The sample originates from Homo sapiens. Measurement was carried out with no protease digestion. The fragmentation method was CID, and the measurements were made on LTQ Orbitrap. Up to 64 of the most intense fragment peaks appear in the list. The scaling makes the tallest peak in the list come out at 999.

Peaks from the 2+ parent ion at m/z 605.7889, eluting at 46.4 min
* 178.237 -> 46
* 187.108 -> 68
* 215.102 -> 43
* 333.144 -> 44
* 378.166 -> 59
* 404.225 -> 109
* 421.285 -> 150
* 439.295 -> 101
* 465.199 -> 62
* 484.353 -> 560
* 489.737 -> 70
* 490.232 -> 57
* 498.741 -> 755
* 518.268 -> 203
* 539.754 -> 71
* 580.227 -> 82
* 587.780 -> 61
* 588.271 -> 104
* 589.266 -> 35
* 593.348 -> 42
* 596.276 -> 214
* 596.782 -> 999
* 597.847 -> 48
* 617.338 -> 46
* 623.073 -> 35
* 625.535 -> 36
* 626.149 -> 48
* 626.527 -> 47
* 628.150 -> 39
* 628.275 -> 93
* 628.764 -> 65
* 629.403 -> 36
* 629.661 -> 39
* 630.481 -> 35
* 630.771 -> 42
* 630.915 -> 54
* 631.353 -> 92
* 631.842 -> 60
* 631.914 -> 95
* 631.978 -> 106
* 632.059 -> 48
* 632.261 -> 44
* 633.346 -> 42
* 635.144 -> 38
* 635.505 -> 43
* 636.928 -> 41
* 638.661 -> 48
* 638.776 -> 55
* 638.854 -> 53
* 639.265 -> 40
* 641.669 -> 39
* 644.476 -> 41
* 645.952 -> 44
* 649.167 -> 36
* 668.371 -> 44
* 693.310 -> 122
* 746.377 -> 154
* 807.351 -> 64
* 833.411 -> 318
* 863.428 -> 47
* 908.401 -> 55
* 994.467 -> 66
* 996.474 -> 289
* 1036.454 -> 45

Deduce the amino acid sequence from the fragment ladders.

The neutral mass of the precursor (m/z 605.7889, 2+) is 1209.563 Da.

Series: y; read from: C-terminus; start: water plus a proton (19.018):
y 404.225: +385.207 = a gap, left open
y 518.268: +114.043 = N
y 631.353: +113.085 = L/I
y 746.377: +115.024 = D
y 833.411: +87.034 = S
y 996.474: +163.063 = Y
From the last y ion to the whole peptide (MH+): 214.10 = a gap that fits D + V (order open)

b series, reading in from the N-terminus, initial value a proton (1.007):
b2 215.102: +214.095 = a gap that fits D + V (order open)
b3 378.166: +163.064 = Y
b4 465.199: +87.033 = S
b5 580.227: +115.028 = D
b6 693.310: +113.083 = L/I
b7 807.351: +114.041 = N
b8 908.401: +101.050 = T
b9 1036.454: +128.053 = Q
What is left from the last b ion to MH+ less water: 156.11 = R

These steps get as far as <214.095>YSDLNTQR, leaving the gaps open. Mass does not tell L from I, so L stands for either.

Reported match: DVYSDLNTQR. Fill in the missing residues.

- DV: calculated 214.095, observed 214.095
The whole peptide comes to 1209.563 Da, against 1209.563 measured.

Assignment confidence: high
Annotation:
- y3, 404.225
- y4, 518.268
- y5, 631.353
- y6, 746.377
- y7, 833.411
- y8, 996.474
- y8^2, 498.741
- b2, 215.102
- b3, 378.166
- b4, 465.199
- b5, 580.227
- b6, 693.310
- b7, 807.351
- b8, 908.401
- b9, 1036.454
- y8-H2O^2, 489.737
- y8-NH3^2, 490.232
- a2, 187.108
- parent-H2O^2, 596.782